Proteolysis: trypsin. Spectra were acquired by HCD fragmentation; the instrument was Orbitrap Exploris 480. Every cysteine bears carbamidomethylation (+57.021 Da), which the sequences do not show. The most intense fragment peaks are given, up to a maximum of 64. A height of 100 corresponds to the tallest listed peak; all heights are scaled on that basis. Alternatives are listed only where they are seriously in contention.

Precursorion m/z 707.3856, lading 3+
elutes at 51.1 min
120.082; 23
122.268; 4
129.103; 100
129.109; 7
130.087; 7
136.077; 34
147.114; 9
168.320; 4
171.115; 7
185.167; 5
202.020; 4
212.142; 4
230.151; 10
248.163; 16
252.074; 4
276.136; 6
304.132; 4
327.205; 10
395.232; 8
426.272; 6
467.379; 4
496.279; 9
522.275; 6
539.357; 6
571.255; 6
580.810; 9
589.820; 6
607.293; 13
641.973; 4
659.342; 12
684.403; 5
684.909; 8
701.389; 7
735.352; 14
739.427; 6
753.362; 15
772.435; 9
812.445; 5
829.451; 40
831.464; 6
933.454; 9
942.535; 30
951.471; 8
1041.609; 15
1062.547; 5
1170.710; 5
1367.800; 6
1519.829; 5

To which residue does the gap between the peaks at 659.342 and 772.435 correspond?
With a residue mass of 113.084, leucine or isoleucine (L/I) matches the gap of 113.093.

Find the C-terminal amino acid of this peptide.
K = lysine.

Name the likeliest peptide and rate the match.
1) EGYKFQPTKVLGIYTFTK [very high]

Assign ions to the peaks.
120.082: imm(F); 129.103: y1-H2O; 130.087: y1-NH3; 136.077: imm(Y); 147.114: y1; 171.115: int LG; 230.151: y2-H2O; 248.163: y2; 276.136: int FQ; 327.205: int PTK; 395.232: y3; 426.272: int PTKV; 496.279: y4; 539.357: int PTKVL; 580.810: b10-H2O(2+); 589.820: b10(2+); 607.293: b5-H2O; 659.342: y5; 684.403: y12(2+); 684.909: y12(2+)+i; 701.389: p-H2O(3+); 735.352: b6-H2O; 739.427: y13-H2O(2+); 753.362: b6; 772.435: y6; 829.451: y7; 933.454: b8-H2O; 942.535: y8; 951.471: b8; 1041.609: y9; 1062.547: b9-NH3; 1367.800: y12